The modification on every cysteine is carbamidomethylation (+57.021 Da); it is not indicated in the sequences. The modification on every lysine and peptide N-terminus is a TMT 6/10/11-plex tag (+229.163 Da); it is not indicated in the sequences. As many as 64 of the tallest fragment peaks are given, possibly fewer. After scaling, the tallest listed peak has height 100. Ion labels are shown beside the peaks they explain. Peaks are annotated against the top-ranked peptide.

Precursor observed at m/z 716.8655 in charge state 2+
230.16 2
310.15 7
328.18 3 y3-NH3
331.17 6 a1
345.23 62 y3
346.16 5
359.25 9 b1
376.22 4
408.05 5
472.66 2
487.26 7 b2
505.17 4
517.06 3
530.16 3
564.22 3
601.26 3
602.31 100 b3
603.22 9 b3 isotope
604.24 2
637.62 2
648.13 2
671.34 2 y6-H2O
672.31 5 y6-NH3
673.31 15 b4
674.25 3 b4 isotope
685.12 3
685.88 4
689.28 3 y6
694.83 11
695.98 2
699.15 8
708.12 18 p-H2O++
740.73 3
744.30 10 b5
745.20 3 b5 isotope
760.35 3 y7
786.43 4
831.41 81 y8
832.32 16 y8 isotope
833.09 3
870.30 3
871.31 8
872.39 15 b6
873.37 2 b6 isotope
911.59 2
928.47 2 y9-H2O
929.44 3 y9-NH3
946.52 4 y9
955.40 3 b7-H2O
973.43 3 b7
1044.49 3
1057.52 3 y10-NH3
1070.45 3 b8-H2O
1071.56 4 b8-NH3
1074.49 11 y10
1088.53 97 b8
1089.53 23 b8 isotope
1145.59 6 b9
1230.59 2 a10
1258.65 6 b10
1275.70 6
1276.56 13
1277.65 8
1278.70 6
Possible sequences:
#1 EQDAAQTDGLR [almost certain, 99%]
Modifications: only the fixed ones
Formula: C55[13C]4H98N17[15N]O23
Bond coverage: 10 of 10
Species: Homo sapiens
Measured neutral mass: 1431.716 Da
Residues whose order the peaks leave open: none

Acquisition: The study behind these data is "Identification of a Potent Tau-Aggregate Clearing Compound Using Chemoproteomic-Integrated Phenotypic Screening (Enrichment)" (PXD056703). Source species: Homo sapiens. Sample details: strain: SH-SY5Y; material: cell lysate; extract: streptavidin enrichment of probe-labelled proteins. Protease used: trypsin. The spectra come from Orbitrap Fusion Lumos, and fragmentation was by CID. MS2 resolution: low (0.5 m/z tolerance).